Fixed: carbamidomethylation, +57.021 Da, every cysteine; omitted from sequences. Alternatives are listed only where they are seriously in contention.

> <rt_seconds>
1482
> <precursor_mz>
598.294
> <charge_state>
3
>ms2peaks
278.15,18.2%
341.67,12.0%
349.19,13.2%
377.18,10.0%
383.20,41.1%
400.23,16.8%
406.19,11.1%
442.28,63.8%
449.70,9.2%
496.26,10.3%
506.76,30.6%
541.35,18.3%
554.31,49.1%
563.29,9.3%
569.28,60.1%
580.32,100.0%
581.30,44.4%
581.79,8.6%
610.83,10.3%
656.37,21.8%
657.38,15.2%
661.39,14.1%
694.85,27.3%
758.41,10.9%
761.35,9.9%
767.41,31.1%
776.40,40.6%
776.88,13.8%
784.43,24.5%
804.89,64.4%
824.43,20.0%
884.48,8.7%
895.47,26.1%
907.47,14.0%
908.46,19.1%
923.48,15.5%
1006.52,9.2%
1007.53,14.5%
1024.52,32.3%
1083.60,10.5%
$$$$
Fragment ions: 804.89 [y16++]; 569.28 [y17+++]; 581.30 [y11++]; 1024.52 [y10]; 767.41 [y7]; 694.85 [y14++]; 895.47 [y9]; 824.43 [y8]; 278.15 [y2]; 349.19 [y3]; 496.26 [y4]; 449.70 [b9++]
Top candidate: SPGYGGLHEAGGTLFAMK (very high, 99%)
PTMs: none; Molecular formula: C80H121N21O24S; Calculated monoisotopic mass: 1791.8614 Da; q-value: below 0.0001; Measured neutral mass: 1791.860 Da
Probably co-isolated: SGIELAHQAVQDVPGLR/3 at m/z 597.32, with 442.28 [y4]; 541.35 [y5]; 656.37 [y6]; 784.43 [y7]; 907.47 [b9]

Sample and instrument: The sample under study is from Myxococcus xanthus. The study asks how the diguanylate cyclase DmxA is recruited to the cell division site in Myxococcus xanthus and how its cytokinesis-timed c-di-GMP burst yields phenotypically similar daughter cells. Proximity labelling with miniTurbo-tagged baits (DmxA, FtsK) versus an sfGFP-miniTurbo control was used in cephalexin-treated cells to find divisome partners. The sample: material: cells; treatment: biotin 100 µM and cephalexin 35 µg/ml; time: 4 h; medium: 1% CTT liquid medium; extract: streptavidin enrichment of biotinylated proteins, on-bead tryptic digest. Protease: trypsin. Peptides were fragmented with HCD and the spectra were recorded on Orbitrap Exploris 480.